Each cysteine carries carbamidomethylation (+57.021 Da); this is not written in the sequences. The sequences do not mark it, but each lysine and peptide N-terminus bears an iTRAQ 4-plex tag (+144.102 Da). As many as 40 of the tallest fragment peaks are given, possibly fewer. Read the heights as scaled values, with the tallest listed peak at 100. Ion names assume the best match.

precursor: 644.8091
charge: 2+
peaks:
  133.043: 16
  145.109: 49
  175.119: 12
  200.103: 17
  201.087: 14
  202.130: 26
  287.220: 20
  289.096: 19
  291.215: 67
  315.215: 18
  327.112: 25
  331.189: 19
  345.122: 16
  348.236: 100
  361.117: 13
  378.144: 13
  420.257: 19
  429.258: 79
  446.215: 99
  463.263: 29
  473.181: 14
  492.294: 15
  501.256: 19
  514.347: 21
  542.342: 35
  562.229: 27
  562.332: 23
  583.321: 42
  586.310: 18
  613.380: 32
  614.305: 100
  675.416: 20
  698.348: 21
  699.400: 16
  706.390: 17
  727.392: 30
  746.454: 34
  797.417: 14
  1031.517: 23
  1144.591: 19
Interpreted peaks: 133.043 C(cam) immonium; 145.109 tag ion; 200.103 y2-H2O; 201.087 y2-NH3; 327.112 int. PSC-H2O; 331.189 b1; 345.122 int. PSC; 361.117 y3-NH3; 378.144 y3; 446.215 b2; 473.181 int. PSCQ; 562.229 y5; 586.310 a4; 614.305 b4; 727.392 b5
Potential peptides:
- WDPAIPSCQA: confident
Modified residues: only the fixed ones | Theoretical neutral mass: 1287.6040 Da | Error: -0.2 ppm | Intensity explained: 39% | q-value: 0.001 | From protein: Zona pellucida sperm-binding protein 3 receptor (Zp3r, Q60736) | Residues: 404-413 | Species: Mus musculus | Neutral mass: 1287.604 Da | Residues the ladder does not order: P3-A4, P6-S7, C8-A10

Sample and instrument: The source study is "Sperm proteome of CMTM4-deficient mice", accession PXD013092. Source organism: Mus musculus. Experimental condition: material: sperm; itraq mix: Cmtm4 knockout and wild type. Digestion enzyme: trypsin. These spectra were measured on Q Exactive.